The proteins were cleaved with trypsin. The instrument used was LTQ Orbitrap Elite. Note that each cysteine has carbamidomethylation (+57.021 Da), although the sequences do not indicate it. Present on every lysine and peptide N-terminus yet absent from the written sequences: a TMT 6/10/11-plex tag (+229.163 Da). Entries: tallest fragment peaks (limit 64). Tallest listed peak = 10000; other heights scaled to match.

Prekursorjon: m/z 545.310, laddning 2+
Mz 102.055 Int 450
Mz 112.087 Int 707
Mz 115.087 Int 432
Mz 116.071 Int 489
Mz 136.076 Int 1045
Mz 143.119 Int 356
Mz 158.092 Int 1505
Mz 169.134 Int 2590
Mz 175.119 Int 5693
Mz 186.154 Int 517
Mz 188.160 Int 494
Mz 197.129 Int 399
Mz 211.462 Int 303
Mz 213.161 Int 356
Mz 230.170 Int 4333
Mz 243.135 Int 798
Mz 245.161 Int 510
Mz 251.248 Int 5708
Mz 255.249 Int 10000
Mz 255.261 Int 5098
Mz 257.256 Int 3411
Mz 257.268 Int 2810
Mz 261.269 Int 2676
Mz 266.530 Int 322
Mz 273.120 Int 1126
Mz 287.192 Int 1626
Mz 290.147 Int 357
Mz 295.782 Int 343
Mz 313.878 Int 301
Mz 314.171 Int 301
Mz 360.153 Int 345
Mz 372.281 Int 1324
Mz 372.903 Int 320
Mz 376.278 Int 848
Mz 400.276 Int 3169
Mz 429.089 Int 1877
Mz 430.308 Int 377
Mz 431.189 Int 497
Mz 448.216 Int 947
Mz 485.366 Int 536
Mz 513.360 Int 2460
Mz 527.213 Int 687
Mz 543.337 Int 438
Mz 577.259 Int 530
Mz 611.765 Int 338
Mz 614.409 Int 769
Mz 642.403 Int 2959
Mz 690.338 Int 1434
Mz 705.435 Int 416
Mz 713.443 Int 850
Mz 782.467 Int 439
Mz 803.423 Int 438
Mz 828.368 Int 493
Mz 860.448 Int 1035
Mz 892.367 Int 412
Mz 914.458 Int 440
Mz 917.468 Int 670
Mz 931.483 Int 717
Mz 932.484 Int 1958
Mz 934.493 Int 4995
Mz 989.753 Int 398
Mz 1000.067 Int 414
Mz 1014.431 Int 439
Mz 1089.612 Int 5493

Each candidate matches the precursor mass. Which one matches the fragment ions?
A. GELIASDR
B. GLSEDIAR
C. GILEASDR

It's C: GILEASDR. How many b and y ions does each candidate match? 7 for A, 5 for B and 11 for C.

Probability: 0.99
Annotated peaks:
m/z 102.06: Imm-E
m/z 112.09: Imm-R-NH3
m/z 158.09: y1-NH3
m/z 175.12: y1
m/z 230.17: cleaved tag
m/z 273.12: y2-NH3
m/z 287.19: b1
m/z 290.15: y2
m/z 314.17: int LEA
m/z 360.15: y3-NH3
m/z 372.28: a2
m/z 400.28: b2
m/z 431.19: y4-NH3
m/z 448.22: y4
m/z 485.37: a3
m/z 513.36: b3
m/z 577.26: y5
m/z 614.41: a4
m/z 642.40: b4
m/z 690.34: y6
m/z 713.44: b5
m/z 782.47: b6-H2O
m/z 803.42: y7
m/z 1089.61: p